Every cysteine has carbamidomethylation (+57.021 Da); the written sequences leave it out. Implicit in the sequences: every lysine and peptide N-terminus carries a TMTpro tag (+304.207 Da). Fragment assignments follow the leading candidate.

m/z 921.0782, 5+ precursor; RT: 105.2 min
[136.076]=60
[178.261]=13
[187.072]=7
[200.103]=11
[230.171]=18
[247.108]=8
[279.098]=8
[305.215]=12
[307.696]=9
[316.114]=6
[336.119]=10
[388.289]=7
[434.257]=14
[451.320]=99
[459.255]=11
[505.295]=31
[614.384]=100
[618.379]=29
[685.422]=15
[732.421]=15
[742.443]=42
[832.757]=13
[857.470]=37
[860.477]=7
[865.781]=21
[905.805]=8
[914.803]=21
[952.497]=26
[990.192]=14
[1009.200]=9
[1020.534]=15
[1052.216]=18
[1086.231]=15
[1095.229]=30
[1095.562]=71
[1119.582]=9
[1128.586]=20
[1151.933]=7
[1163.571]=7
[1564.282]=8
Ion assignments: 614.384 y_2, 451.320 y_1, 1095.562 b_23 3+ M+1, 136.076 immonium Y, 742.443 y_4, 857.470 y_5, 505.295 b_2, 1095.229 b_23 3+, 618.379 b_3, 952.497 b_19 3+, 914.803 b_18 3+, 865.781 b_17 3+, 1052.216 b_22 3+, 685.422 y_3, 1020.534 y_6, 732.421 b_4, 434.257 b_1, 990.192 b_20 3+, 832.757 b_16 3+, 305.215 whole tag, 200.103 internal-AQ, 336.119 internal-YDG, 1009.200 b_21 3+, 307.696 y_2 2+, 279.098 internal-YD, 1163.571 b_8, 1151.933 b_25 3+, 860.477 b_5, 187.072 internal-GE, 316.114 internal-GEE
Sequences that fit:
#1 EAINQGMDEELERDEKVFLLGEEVAQYDGAYK: very strong
Modified residues: only the fixed ones
Calculated mass: 4600.3465 Da
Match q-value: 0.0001
Species: Mus musculus

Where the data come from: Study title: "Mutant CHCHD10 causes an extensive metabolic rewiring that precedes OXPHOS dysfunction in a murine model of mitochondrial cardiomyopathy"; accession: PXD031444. Biological source: Mus musculus. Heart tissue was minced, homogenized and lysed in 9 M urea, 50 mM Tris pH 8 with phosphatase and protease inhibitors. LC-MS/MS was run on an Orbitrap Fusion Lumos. Digest: trypsin. Instrument used: Orbitrap Fusion Lumos. Fragmentation used: HCD.